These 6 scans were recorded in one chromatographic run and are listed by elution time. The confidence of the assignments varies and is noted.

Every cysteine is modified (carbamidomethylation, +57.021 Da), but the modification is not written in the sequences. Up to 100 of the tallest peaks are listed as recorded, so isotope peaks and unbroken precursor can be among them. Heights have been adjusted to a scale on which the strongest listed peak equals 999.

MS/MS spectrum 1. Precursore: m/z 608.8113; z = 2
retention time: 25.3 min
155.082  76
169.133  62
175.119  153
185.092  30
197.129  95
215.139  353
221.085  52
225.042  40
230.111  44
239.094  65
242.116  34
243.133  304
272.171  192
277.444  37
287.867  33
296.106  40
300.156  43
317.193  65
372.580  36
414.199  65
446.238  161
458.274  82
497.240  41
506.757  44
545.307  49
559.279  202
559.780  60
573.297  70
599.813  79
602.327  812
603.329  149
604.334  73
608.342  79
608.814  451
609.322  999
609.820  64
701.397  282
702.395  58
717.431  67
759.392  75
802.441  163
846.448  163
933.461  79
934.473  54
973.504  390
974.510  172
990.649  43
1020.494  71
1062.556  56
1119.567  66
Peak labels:
175.12	y1
317.19	y3
446.24	y4
545.31	y5
602.33	y6
701.40	y7
802.44	y8
973.50	y10
243.13	b2
300.16	b3
414.20	b4
497.24	b5-H2O
215.14	a2
599.81	prec-NH3++
603.33	y6 isotope
604.33	y6 2nd isotope
702.40	y7 isotope
974.51	y10 isotope
First choice: LEGNTVGVEAAR picked at isotope +1 (strong)
Molecular formula: C50H86N16O19 | Measured neutral mass: 1215.608 Da (M+1 peak)
Further peaks fit a co-eluting peptide: VPSSSSVDSVPR (2+), giving b2 197.13, y2 272.17, y4 458.27, y5 573.30, y9 933.46, y10 1020.49

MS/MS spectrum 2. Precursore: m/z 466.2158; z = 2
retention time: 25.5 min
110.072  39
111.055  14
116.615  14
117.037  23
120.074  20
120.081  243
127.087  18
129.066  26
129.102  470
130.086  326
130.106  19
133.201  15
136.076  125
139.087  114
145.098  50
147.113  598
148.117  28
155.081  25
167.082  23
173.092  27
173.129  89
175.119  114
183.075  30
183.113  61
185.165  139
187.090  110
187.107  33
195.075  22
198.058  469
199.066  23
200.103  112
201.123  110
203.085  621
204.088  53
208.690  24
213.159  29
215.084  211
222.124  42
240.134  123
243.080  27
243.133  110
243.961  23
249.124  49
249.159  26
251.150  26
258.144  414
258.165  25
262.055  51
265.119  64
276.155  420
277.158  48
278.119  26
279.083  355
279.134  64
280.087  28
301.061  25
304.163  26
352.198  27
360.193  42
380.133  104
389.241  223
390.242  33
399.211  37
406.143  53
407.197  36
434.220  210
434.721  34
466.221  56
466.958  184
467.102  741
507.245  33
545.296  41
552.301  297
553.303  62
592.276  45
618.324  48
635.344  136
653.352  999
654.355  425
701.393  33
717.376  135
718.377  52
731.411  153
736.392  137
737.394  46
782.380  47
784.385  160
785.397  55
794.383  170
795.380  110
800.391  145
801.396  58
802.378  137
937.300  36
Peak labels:
147.11	y1
276.16	y2
389.24	y3
552.30	y4
653.35	y5
800.39	y6
279.08	b2
380.13	b3
129.10	y1-H2O
130.09	y1-NH3
258.14	y2-H2O
635.34	y5-H2O
736.39	y6-CH4SO
782.38	y6-H2O
215.08	b2-CH4SO
592.28	b5-CH4SO
434.22	prec-CH4SO++
466.22	prec++
243.13	internal-IE
249.16	internal-YI-CO
265.12	internal-TY
277.16	internal-YI
507.25	internal-TYIE
136.08	immonium Y
130.11	y1-H2O isotope
148.12	y1 isotope
280.09	b2 isotope
390.24	y3 isotope
434.72	prec-CH4SO++ isotope
553.30	y4 isotope
654.36	y5 isotope
737.39	y6-CH4SO isotope
801.40	y6 isotope
First choice: MM[Oxidation]TYIEK (strong)
Molecular formula: C40H66N8O13S2 | Measured neutral mass: 930.417 Da

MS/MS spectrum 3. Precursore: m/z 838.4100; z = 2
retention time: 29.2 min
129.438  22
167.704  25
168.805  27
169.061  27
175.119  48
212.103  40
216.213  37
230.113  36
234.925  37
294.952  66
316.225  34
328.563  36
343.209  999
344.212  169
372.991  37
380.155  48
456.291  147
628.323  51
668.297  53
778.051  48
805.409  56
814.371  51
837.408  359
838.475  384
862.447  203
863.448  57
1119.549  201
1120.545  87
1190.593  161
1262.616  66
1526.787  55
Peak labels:
175.12	y1
343.21	y3
456.29	y4
805.41	y7
862.45	y8
1119.55	y10
1190.59	y11
814.37	b9
169.06	b2-NH3
668.30	b8-H2O
212.10	internal-GAT-H2O
230.11	internal-GAT
344.21	y3 isotope
863.45	y8 isotope
1120.55	y10 isotope
First choice: GQGATAAQ[Deamidated]QGGYEIPAR (weak); GQGATAAQQ[Deamidated]GGYEIPAR (weak)
These differ only in where the modification sits.
Measured neutral mass: 1674.805 Da

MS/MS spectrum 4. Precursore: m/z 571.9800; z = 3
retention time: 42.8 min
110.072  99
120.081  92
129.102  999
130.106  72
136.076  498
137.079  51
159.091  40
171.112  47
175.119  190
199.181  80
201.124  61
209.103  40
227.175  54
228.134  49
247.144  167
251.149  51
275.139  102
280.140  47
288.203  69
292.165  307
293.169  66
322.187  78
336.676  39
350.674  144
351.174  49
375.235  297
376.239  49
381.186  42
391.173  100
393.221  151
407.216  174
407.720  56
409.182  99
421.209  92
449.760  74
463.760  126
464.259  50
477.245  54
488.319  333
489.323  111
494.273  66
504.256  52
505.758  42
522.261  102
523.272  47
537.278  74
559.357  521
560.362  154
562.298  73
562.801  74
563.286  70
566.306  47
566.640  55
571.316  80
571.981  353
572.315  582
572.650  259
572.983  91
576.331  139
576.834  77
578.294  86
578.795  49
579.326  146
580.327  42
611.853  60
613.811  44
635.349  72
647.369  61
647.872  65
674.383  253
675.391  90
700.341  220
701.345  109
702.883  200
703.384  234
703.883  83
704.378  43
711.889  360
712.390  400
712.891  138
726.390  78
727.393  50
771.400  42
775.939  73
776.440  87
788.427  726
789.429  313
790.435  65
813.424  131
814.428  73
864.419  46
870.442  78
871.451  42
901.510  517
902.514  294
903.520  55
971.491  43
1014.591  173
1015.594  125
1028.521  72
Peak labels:
175.12	y1
288.20	y2
375.24	y3
488.32	y4
559.36	y5
674.38	y6
788.43	y7
901.51	y8
1014.59	y9
576.33	y10++
611.85	y11++
647.37	y12++
711.89	y13++
775.94	y14++
292.17	b2
421.21	b3
563.29	b5
700.34	b6
350.67	b6++
813.42	b7
407.22	b7++
463.76	b8++
578.29	b10++
613.81	b11++
771.40	y7-NH3
702.88	y13-H2O++
275.14	b2-NH3
566.31	prec-NH3+++
571.98	prec+++
199.18	internal-LL-CO
201.12	internal-LS
209.10	internal-AH
227.18	internal-LL
228.13	internal-LN
251.15	internal-HL
280.14	internal-AAH
322.19	internal-AHL
409.18	internal-EAAH
110.07	immonium H
136.08	immonium Y
137.08	immonium Y isotope
293.17	b2 isotope
351.17	b6++ isotope
376.24	y3 isotope
407.72	b7++ isotope
464.26	b8++ isotope
489.32	y4 isotope
560.36	y5 isotope
566.64	prec-NH3+++ isotope
572.32	prec+++ isotope
572.65	prec+++ 2nd isotope
572.98	prec+++ 3rd isotope
576.83	y10++ isotope
578.80	b10++ isotope
647.87	y12++ isotope
675.39	y6 isotope
701.35	b6 isotope
703.38	y13-H2O++ isotope
703.88	y13-H2O++ 2nd isotope
712.39	y13++ isotope
712.89	y13++ 2nd isotope
776.44	y14++ isotope
789.43	y7 isotope
790.44	y7 2nd isotope
814.43	b7 isotope
902.51	y8 isotope
903.52	y8 2nd isotope
1015.59	y9 isotope
First choice: YKEAAHLLNDALSIR (very strong)
Molecular formula: C76H124N22O23 | Measured neutral mass: 1712.918 Da

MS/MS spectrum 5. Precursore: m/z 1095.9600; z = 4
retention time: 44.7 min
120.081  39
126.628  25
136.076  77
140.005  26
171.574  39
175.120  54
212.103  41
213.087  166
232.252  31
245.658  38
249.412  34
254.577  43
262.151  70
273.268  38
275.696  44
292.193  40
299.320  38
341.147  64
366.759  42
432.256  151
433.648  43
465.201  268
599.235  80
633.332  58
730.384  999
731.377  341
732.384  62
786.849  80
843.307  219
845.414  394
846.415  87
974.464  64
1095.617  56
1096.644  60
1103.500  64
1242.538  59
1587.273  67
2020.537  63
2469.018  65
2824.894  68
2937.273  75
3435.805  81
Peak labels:
175.12	y1
262.15	y2
432.26	y4
633.33	y6
730.38	y7
845.41	y8
974.46	y9
1103.50	y10
786.85	y14++
843.31	b15-H2O++
212.10	internal-PN
213.09	internal-DP
341.15	internal-PNE
599.24	internal-PNEEE
120.08	immonium F
136.08	immonium Y
846.42	y8 isotope
First choice: [Gln->pyro-Glu]-QYDEDGHTSEEKEGDATKDSLDDLFPNEEEEDPSNGLSR (weak)
Measured neutral mass: 4379.811 Da

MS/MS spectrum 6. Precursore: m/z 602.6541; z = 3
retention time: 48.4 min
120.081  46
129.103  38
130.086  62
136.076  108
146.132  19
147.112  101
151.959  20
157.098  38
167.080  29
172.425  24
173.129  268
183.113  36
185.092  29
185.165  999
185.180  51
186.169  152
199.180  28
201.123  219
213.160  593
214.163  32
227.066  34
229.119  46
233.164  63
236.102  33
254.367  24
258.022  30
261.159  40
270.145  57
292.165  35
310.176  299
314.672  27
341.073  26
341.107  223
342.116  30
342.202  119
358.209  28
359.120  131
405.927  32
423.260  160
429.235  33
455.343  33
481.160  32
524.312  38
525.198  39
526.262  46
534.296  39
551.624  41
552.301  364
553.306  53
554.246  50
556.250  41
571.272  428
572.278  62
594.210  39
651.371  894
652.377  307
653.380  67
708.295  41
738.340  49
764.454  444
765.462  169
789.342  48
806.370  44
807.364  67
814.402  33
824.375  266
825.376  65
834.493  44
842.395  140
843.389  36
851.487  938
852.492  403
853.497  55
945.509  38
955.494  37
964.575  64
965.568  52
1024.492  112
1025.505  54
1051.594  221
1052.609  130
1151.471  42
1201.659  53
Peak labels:
147.11	y1
310.18	y2
423.26	y3
552.30	y4
651.37	y5
764.45	y6
851.49	y7
964.58	y8
1051.59	y9
213.16	b2
342.20	b3
571.27	b5
842.40	b8
129.10	y1-H2O
130.09	y1-NH3
292.17	y2-H2O
534.30	y4-H2O
554.25	b5-NH3
824.38	b8-H2O
1024.49	b10-H2O
185.17	a2
157.10	internal-PS-CO
167.08	internal-PS-H2O
173.13	internal-SL-CO
183.11	internal-SL-H2O
185.09	internal-PS
201.12	internal-SL
229.12	internal-VE
341.11	internal-EDN-H2O
359.12	internal-EDN
429.24	internal-SLVE
136.08	immonium Y
186.17	a2 isotope
214.16	b2 isotope
553.31	y4 isotope
572.28	b5 isotope
652.38	y5 isotope
653.38	y5 2nd isotope
765.46	y6 isotope
825.38	b8-H2O isotope
852.49	y7 isotope
853.50	y7 2nd isotope
First choice: LVEDNPSSLSLVEIYK (very strong)
Molecular formula: C81H132N18O28 | Measured neutral mass: 1804.940 Da

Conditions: The sample analysed here came from Homo sapiens. Protein digestion was performed with trypsin. Fragmentation used: HCD.